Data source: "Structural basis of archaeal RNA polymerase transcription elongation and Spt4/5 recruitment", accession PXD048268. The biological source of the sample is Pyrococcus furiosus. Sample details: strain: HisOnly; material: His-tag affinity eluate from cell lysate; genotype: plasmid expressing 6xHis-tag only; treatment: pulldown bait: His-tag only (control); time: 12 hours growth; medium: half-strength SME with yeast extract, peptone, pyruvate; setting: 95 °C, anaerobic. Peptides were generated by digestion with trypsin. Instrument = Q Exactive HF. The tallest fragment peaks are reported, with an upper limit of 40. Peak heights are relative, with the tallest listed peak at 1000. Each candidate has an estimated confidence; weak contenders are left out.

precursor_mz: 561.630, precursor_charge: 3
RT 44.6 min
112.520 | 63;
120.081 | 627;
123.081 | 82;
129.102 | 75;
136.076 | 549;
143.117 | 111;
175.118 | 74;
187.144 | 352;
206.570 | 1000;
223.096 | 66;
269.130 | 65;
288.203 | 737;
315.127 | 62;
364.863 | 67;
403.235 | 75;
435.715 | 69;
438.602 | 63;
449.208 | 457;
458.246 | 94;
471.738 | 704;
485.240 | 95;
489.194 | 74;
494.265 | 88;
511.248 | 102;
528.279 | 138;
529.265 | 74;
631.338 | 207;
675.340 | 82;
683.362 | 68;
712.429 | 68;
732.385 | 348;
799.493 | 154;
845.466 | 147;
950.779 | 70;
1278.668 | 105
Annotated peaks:
Imm-F 120.08
Imm-Y 136.08
y1 175.12
y2 288.20
y3 403.24
b5-NH3 511.25
b5 528.28
y5 631.34
b6 675.34
y6 732.39
y7 845.47
Sequence: KDANVFYLTIDDLR [near certain, 99%]
Mods: none | Monoisotopic mass: 1681.8675 Da | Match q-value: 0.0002 | Taxon: Pyrococcus furiosus | Order not fixed by the main ion series: K1-V5, I10-D11